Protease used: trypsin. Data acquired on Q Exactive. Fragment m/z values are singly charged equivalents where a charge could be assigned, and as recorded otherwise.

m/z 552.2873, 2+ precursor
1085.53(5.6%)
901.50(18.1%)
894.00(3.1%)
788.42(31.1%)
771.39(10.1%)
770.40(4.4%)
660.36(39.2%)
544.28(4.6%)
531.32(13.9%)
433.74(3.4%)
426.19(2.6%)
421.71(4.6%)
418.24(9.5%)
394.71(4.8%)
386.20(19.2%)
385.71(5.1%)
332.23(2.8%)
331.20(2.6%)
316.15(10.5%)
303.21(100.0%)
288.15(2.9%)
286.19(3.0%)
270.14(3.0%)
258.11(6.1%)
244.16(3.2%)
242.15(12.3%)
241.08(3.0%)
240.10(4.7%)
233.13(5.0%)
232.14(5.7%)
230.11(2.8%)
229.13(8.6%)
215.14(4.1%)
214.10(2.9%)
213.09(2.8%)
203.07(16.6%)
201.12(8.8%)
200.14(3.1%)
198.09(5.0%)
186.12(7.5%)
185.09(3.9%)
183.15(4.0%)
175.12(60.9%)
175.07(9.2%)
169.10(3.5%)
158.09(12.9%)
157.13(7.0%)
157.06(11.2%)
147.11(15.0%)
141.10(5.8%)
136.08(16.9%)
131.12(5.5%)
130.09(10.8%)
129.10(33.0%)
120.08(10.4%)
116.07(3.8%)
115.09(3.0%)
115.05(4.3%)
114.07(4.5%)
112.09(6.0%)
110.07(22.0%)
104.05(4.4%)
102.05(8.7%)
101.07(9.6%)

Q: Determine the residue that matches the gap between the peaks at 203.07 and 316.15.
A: They sit 113.08 apart, and that matches leucine or isoleucine (L/I) (residue mass 113.08).

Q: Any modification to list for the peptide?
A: No, nothing to report.

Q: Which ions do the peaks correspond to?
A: y1 175.12, y2 303.21, y3 418.24, y4 531.32, y5 660.36, y6 788.42, y6^2+ 394.71, y7 901.50, b2 203.07, b3 316.15, y1-NH3 158.09, y2-NH3 286.19, y6-NH3 771.39, y6-H2O^2+ 385.71, y6-NH3^2+ 386.20, b4-H2O 426.19, a2 175.07, a3 288.15, QE-CO internal 230.11, QE-H2O internal 240.10, IQ internal 242.15, QE internal 258.11, imm. Q 101.07, imm. E 102.05, imm. R-NH3 112.09

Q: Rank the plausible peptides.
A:
1) SDIQEIDKR (0.99)

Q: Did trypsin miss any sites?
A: 1 found, after K8.

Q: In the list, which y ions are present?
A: y1, y2, y3, y4, y5, y6 and y7.

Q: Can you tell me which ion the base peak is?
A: m/z 303.21 = y2; the last 2 residues (KR), charge 1+.